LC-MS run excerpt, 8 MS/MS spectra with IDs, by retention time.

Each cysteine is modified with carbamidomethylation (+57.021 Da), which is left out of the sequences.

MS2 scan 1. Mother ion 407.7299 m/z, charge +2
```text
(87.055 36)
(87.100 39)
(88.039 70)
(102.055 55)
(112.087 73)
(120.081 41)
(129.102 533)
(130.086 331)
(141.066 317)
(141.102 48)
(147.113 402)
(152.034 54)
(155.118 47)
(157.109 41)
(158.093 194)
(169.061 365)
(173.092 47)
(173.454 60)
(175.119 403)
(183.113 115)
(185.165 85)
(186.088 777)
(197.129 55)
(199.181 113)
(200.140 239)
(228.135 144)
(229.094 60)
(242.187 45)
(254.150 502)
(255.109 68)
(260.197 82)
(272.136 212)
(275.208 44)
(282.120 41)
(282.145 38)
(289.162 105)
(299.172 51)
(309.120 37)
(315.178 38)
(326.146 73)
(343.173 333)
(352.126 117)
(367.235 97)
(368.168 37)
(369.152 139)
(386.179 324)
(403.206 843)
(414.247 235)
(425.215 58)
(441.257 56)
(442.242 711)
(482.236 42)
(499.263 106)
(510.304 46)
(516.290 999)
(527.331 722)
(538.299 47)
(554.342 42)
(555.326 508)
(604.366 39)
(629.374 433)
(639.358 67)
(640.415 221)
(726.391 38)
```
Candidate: ANIINNR 0.99
Interpreted peaks: 175.12 y1 | 289.16 y2 | 403.21 y3 | 516.29 y4 | 629.37 y5 | 186.09 b2 | 299.17 b3 | 157.11 y1-18 | 272.14 y2-17 | 386.18 y3-17 | 499.26 y4-17 | 726.39 y6-17 | 169.06 b2-17 | 282.15 b3-17 | 158.09 a2 | 87.06 N immonium | 112.09 R-17 immonium

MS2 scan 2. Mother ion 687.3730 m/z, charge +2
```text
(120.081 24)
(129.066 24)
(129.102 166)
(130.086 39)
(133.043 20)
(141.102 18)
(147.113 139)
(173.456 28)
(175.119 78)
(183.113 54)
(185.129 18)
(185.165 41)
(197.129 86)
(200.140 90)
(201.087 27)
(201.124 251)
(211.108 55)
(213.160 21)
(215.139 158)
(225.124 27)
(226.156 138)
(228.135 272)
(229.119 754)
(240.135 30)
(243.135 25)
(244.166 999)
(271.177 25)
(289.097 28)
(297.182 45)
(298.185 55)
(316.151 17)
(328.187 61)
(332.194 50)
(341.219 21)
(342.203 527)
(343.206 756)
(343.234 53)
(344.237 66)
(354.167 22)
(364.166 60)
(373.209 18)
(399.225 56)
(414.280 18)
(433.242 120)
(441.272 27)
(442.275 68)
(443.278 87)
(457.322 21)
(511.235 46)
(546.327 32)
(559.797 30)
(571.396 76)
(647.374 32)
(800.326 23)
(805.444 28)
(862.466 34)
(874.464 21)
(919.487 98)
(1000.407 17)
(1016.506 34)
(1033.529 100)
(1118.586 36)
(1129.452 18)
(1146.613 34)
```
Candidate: ININGGGTTITGQK 0.99
Interpreted peaks: 147.11 y1 | 332.19 y3 | 433.24 y4 | 546.33 y5 | 647.37 y6 | 805.44 y8 | 862.47 y9 | 919.49 y10 | 1033.53 y11 | 1146.61 y12 | 228.14 b2 | 341.22 b3 | 129.10 y1-18 | 130.09 y1-17 | 1016.51 y11-17 | 211.11 b2-17 | 200.14 a2

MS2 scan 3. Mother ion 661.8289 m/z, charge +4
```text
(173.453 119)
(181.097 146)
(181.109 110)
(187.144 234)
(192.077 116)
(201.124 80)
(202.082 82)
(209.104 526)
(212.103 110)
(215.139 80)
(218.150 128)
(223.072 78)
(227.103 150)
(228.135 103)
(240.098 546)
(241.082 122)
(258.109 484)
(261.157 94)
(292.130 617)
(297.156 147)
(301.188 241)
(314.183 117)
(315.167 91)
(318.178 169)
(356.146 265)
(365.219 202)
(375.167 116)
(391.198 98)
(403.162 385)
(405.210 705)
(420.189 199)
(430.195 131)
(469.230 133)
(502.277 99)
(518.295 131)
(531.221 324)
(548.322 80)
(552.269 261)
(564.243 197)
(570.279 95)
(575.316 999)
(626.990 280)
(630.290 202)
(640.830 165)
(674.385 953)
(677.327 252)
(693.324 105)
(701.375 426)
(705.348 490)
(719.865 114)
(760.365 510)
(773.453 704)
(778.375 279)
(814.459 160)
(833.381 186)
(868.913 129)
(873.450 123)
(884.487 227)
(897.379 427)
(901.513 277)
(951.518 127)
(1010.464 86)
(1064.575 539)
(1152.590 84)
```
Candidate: AHPEELTISNNGTGASNHIGAAHFAK 0.99
Interpreted peaks: 218.15 y2 | 365.22 y3 | 502.28 y4 | 701.38 y7 | 814.46 y8 | 951.52 y9 | 1152.59 y11 | 640.83 y13(2+) | 719.87 y15(2+) | 209.10 b2 | 564.24 b5 | 677.33 b6 | 778.38 b7 | 201.12 y2-17 | 868.91 y18-17(2+) | 760.37 b7-18 | 873.45 b8-18 | 181.11 a2 | 297.16 int ISN-18 | 315.17 int ISN | 356.15 int PEE | 469.23 int PEEL | 570.28 int PEELT
Likely interfering peptide: EQYQVVGISGNK, charge 2, m/z 661.34; its peaks: 258.11 b2 | 261.16 y2 | 318.18 y3 | 405.21 y4 | 518.30 y5 | 575.32 y6 | 674.39 y7 | 773.45 y8 | 901.51 y9 | 1064.58 y10

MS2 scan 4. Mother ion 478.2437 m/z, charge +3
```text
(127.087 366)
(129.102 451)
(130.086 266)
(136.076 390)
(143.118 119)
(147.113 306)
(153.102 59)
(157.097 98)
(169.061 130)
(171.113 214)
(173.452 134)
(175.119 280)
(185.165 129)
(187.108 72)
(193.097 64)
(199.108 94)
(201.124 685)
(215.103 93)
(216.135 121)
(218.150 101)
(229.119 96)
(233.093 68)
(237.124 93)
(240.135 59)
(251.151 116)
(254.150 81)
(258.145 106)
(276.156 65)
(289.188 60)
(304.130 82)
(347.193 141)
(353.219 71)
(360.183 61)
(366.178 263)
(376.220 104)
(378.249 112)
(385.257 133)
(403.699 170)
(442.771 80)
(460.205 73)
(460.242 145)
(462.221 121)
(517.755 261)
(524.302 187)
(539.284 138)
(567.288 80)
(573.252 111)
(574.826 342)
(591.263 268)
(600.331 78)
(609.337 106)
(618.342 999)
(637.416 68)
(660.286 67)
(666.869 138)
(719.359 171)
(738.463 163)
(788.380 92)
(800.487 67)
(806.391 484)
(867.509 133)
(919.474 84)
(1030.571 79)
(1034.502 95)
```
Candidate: EGLVDLSKEDAEK 0.99
Interpreted peaks: 147.11 y1 | 276.16 y2 | 347.19 y3 | 462.22 y4 | 591.26 y5 | 719.36 y6 | 360.18 y6(2+) | 806.39 y7 | 403.70 y7(2+) | 919.47 y8 | 460.24 y8(2+) | 1034.50 y9 | 517.76 y9(2+) | 567.29 y10(2+) | 129.10 y1-18 | 130.09 y1-17 | 258.15 y2-18 | 573.25 y5-18 | 788.38 y7-18 | 169.06 b2-18 | 460.21 int SKED

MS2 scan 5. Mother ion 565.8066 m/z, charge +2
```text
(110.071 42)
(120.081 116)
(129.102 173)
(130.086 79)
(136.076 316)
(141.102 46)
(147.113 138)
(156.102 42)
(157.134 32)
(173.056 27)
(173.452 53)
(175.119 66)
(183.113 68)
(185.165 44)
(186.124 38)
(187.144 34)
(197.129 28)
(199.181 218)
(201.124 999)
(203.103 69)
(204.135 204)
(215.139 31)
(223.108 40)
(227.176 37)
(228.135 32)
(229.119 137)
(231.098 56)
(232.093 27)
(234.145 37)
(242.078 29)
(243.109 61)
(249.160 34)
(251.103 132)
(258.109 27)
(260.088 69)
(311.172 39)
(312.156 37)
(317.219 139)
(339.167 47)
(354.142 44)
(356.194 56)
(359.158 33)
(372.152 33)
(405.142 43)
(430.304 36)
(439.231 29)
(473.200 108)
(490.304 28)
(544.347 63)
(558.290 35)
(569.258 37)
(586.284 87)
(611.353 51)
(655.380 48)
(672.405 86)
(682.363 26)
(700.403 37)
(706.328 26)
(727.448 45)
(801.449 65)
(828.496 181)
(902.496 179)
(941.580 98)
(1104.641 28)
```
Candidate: DITEQNILGK 0.99
Interpreted peaks: 147.11 y1 | 204.14 y2 | 317.22 y3 | 430.30 y4 | 544.35 y5 | 672.41 y6 | 801.45 y7 | 902.50 y8 | 229.12 b2 | 129.10 y1-18 | 130.09 y1-17 | 186.12 y2-18 | 655.38 y6-17 | 312.16 b3-18 | 569.26 b5-18 | 201.12 a2 | 187.14 int IT-28 | 197.13 int IT-18 | 199.18 int IL-28 | 203.10 int TE-28 | 215.14 int IT | 227.18 int IL | 228.14 int NI | 231.10 int TE | 243.11 int QN | 258.11 int EQ | 354.14 int EQN-18 | 356.19 int QNI | 359.16 int TEQ | 372.15 int EQN | 473.20 int TEQN

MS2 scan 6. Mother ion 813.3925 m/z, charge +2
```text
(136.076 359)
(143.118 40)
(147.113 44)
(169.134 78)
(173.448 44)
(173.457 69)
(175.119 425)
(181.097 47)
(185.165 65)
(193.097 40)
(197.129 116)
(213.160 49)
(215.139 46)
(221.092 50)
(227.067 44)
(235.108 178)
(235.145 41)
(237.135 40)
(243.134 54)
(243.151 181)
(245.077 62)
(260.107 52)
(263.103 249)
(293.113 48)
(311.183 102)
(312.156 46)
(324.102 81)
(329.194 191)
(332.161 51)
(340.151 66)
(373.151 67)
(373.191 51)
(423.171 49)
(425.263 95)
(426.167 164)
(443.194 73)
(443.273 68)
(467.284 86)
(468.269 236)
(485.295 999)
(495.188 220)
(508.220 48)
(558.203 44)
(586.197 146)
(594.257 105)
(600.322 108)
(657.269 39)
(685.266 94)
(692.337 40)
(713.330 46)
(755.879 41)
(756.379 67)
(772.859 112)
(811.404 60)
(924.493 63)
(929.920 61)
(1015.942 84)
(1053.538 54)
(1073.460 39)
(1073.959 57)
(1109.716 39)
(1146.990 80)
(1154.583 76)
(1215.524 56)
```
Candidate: DFYCVILDDPGRR 0.99
Interpreted peaks: 175.12 y1 | 485.30 y4 | 600.32 y5 | 755.88 y12(2+) | 263.10 b2 | 426.17 b3 | 586.20 b4 | 685.27 b5 | 467.28 y4-18 | 468.27 y4-17 | 811.40 y7-17 | 924.49 y8-17 | 235.11 a2 | 558.20 a4 | 657.27 a5 | 185.17 int VI-28 | 213.16 int VI | 260.11 int CV | 311.18 int PGR | 324.10 int YC | 373.19 int CVI | 423.17 int YCV | 136.08 Y immonium | 756.38 y12(2+) 13C

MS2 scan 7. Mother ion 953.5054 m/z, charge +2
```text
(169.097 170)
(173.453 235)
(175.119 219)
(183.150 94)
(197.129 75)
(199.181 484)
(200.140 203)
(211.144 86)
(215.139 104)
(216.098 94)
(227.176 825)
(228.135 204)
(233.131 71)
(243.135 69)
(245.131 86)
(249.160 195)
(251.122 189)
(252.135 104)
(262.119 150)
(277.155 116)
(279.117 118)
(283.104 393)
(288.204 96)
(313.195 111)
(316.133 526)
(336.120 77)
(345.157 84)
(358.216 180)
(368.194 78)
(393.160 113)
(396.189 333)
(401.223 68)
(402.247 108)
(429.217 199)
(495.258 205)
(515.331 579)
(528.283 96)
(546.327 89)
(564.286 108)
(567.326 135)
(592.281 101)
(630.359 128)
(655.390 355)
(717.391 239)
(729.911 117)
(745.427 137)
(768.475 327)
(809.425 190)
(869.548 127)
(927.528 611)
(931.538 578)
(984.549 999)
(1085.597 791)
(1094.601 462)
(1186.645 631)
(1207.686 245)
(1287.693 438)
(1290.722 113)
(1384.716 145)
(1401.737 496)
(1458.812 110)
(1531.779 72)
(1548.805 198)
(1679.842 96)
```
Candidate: LLMFNTTTGPLSDINLR 0.99
Interpreted peaks: 175.12 y1 | 288.20 y2 | 402.25 y3 | 515.33 y4 | 630.36 y5 | 717.39 y6 | 927.53 y8 | 984.55 y9 | 1085.60 y10 | 1186.65 y11 | 1287.69 y12 | 1401.74 y13 | 1548.81 y14 | 1679.84 y15 | 227.18 b2 | 358.22 b3 | 1384.72 y13-17 | 1531.78 y14-17 | 199.18 a2 | 183.15 int PL-28 | 200.14 int IN-28 | 211.14 int PL | 216.10 int NT | 228.14 int IN | 245.13 int LM | 251.12 int MF-28 | 262.12 int FN | 279.12 int MF | 393.16 int MFN

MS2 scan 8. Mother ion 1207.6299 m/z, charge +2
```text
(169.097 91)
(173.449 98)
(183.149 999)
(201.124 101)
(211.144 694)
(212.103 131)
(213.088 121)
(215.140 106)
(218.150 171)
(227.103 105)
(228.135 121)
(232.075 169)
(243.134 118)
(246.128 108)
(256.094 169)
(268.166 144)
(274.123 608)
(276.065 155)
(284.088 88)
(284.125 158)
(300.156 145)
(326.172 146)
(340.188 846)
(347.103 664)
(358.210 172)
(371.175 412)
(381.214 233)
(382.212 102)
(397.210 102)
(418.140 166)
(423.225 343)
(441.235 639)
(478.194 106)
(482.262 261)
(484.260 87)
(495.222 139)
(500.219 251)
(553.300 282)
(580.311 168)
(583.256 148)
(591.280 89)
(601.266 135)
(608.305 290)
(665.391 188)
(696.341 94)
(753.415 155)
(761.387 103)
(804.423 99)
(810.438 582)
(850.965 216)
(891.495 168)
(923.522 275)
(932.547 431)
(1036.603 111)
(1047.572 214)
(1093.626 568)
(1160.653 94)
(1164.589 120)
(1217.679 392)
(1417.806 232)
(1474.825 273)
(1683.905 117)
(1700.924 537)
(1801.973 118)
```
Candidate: ICPIETPEGPNIGLIGSLATYAK 0.90
Interpreted peaks: 218.15 y2 | 381.21 y3 | 482.26 y4 | 553.30 y5 | 753.42 y7 | 810.44 y8 | 923.52 y9 | 1036.60 y10 | 1093.63 y11 | 1417.81 y14 | 1474.83 y15 | 1700.92 y17 | 850.97 y17(2+) | 1801.97 y18 | 274.12 b2 | 371.18 b3 | 484.26 b4 | 201.12 y2-17 | 1683.91 y17-17 | 696.34 b6-18 | 246.13 a2 | 284.13 int PEG | 340.19 int PIE | 382.21 int GPNI | 441.24 int PIET | 495.22 int PEGPN | 500.22 int CPIE | 608.31 int PEGPNI

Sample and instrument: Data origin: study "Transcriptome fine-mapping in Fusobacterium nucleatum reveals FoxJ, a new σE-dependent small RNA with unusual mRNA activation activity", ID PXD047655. The sample is from Fusobacterium nucleatum subsp. nucleatum ATCC 23726. Conditions of this sample: strain: ATCC 23726; material: cells; genome: NZ_CP028109.1. Proteins were subjected to digestion with trypsin. How were the spectra acquired? On Orbitrap Fusion, using HCD.